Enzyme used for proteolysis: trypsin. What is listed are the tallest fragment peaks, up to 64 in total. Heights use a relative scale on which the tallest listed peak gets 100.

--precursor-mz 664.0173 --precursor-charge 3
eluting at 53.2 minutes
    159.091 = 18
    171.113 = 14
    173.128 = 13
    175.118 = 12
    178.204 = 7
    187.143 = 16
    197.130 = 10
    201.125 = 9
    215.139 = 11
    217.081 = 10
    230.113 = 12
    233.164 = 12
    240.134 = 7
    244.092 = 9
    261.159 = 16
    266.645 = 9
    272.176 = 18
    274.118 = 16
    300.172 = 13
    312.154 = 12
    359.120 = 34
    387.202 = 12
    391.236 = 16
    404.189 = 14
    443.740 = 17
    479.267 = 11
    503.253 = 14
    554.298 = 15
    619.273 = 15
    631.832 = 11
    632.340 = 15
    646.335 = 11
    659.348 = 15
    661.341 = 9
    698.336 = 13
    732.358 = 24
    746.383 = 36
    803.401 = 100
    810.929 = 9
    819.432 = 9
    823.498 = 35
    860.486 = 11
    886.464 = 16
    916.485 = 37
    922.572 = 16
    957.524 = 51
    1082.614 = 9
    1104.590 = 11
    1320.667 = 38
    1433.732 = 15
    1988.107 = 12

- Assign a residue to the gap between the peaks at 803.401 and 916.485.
  Difference 113.084, in line with leucine or isoleucine (L/I) (residue mass 113.084).

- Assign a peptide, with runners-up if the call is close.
  1. DQDIFIITQIGSGVVNDR [probable, 90%]

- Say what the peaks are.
  y8 803.401, y9 916.485, y7 746.383, b3 359.120, b6 732.358, y6 659.348, b5 619.273, y4 503.253, y3 404.189, y1 175.118, b2 244.092

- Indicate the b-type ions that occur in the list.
  b2, b3, b5 and b6.

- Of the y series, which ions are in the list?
  y1, y3, y4, y6, y7, y8 and y9.